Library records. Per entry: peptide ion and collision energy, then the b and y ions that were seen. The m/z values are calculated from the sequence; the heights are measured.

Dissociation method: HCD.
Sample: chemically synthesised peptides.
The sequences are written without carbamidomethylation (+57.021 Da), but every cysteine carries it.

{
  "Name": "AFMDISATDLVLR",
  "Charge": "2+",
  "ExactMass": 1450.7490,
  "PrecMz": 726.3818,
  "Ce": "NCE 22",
  "mz": [175.1190, 219.1128, 288.2030, 350.1533, 387.2714, 465.1802, 494.2953, 500.3555, 578.2643, 615.3824, 617.3290, 665.2963, 690.8632, 716.4301, 736.3334, 787.4672, 837.3811, 874.4993, 952.4081, 987.5833, 1065.4921, 1102.6102, 1164.5605, 1233.6508, 1277.6447],
  "RelativeIntensity": [54, 291, 93, 71, 52, 319, 15, 39, 296, 97, 218, 91, 39, 250, 45, 285, 22, 999, 15, 177, 19, 272, 24, 169, 9],
  "ann": ["y1", "b2", "y2", "b3", "y3", "b4", "y9^2", "y4", "b5", "y5", "y11^2", "b6", "y12^2", "y6", "b7", "y7", "b8", "y8", "b9", "y9", "b10", "y10", "b11", "y11", "b12"]
}

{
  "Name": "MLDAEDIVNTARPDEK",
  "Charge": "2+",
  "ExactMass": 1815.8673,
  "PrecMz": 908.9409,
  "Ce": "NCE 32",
  "mz": [147.1128, 245.1318, 276.1554, 360.1588, 431.1959, 488.2351, 560.2385, 644.3362, 675.2654, 693.8466, 715.3734, 729.3652, 786.8787, 788.3495, 816.4210, 843.4207, 887.4179, 930.4639, 1029.5323, 1102.5085, 1142.6165, 1257.6433, 1329.6467, 1386.6859, 1457.7230, 1541.7264, 1572.7500],
  "RelativeIntensity": [100, 348, 342, 655, 166, 320, 168, 135, 454, 88, 194, 216, 173, 93, 253, 110, 54, 845, 999, 41, 373, 546, 185, 310, 126, 175, 279],
  "ann": ["y1", "b2", "y2", "b3", "b4", "y4", "b5", "y5", "b6", "y12^2", "y6", "y13^2", "y14^2", "b7", "y7", "y15^2", "b8", "y8", "y9", "b10", "y10", "y11", "b12", "y12", "y13", "b14", "y14"]
}

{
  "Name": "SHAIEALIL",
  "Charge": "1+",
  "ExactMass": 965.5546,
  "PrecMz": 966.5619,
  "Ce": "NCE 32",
  "mz": [225.0982, 296.1353, 409.2194, 538.2620, 609.2991, 722.3832, 835.4672],
  "RelativeIntensity": [459, 843, 321, 411, 999, 588, 173],
  "ann": ["b2", "b3", "b4", "b5", "b6", "b7", "b8"]
}

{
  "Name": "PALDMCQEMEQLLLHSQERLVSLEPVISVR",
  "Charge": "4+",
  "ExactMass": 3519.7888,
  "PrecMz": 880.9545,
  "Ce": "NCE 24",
  "mz": [169.0972, 175.1190, 282.1812, 335.7159, 397.2082, 400.2372, 474.3035, 528.2487, 617.0145, 654.7092, 670.4246, 684.4221, 688.2793, 692.4039, 730.0986, 748.9434, 812.9727, 816.3379, 841.4115, 856.4887, 859.4791, 870.4222, 902.4933, 905.4202, 912.5513, 925.0181, 951.1311, 981.5602, 998.5231, 1038.1022, 1042.2032, 1080.5455, 1118.2402, 1158.6736, 1205.4635, 1333.5221, 1446.6062],
  "RelativeIntensity": [999, 154, 531, 210, 727, 48, 55, 322, 125, 75, 663, 47, 112, 90, 70, 60, 66, 52, 102, 448, 194, 230, 171, 110, 55, 823, 144, 577, 203, 267, 69, 205, 144, 123, 82, 88, 51],
  "ann": ["b2", "y1", "b3", "y6^2", "b4", "y7^2", "y4", "b5", "y16^3", "y17^3", "y6", "y12^2", "b6", "y18^3", "y19^3", "y13^2", "y14^2", "b7", "b21^3", "y15^2", "y22^3", "b22^3", "y23^3", "b15^2", "y8", "y16^2", "b24^3", "y17^2", "y25^3", "y18^2", "y26^3", "y27^3", "y28^3", "y20^2", "b10", "b11", "b12"]
}

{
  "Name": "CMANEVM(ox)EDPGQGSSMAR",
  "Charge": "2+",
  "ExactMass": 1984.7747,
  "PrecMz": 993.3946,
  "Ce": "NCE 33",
  "mz": [175.1190, 292.0784, 363.1155, 464.2286, 477.1584, 606.2010, 608.2820, 890.4149, 1005.4418, 1134.4844, 1281.5198],
  "RelativeIntensity": [31, 159, 139, 30, 45, 55, 126, 999, 91, 113, 90],
  "ann": ["y1", "b2", "b3", "y4", "b4", "b5", "y6", "y9", "y10", "y11", "y12"]
}